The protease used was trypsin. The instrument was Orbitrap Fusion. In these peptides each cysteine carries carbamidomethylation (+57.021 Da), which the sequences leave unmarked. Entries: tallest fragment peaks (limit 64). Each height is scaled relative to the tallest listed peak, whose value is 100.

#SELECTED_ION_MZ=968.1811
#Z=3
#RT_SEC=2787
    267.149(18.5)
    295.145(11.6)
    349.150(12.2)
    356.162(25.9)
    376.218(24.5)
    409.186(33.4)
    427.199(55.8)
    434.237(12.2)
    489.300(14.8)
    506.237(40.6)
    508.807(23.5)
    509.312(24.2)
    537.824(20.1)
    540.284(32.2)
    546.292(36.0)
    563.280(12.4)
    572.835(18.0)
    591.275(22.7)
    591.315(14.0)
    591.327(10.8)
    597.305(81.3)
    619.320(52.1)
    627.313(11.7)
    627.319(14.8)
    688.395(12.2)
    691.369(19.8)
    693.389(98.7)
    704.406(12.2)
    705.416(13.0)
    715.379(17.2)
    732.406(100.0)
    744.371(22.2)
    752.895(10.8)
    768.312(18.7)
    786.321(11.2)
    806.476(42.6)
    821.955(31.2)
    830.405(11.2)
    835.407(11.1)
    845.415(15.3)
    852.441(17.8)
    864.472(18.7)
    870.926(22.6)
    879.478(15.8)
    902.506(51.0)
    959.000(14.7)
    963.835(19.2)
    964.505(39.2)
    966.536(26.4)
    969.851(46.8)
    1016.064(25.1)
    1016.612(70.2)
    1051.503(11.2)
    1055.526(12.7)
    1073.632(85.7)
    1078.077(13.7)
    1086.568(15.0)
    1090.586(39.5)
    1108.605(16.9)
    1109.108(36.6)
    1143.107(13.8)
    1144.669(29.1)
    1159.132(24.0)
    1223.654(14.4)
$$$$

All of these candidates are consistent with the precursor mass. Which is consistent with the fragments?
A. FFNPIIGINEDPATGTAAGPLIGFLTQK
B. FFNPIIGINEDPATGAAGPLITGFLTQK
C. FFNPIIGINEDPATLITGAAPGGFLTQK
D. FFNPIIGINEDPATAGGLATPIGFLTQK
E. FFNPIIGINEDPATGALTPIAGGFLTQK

A, that is, FFNPIIGINEDPATGTAAGPLIGFLTQK. In terms of matched b and y ions, the counts are 17 for A, 11 for B, 11 for C, 12 for D and 11 for E.

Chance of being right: 0.99
Ion assignments:
mz,ion
376.218,y3
489.300,y4
693.389,y6
806.476,y7
1016.612,y9
508.807,y9²⁺
1073.632,y10
1144.669,y11
572.835,y11²⁺
821.955,y17²⁺
879.478,y18²⁺
295.145,b2
409.186,b3
506.237,b4
619.320,b5
732.406,b6
902.506,b8
715.379,b6-NH3
267.149,a2
591.327,a5
509.312,y9²⁺ isotope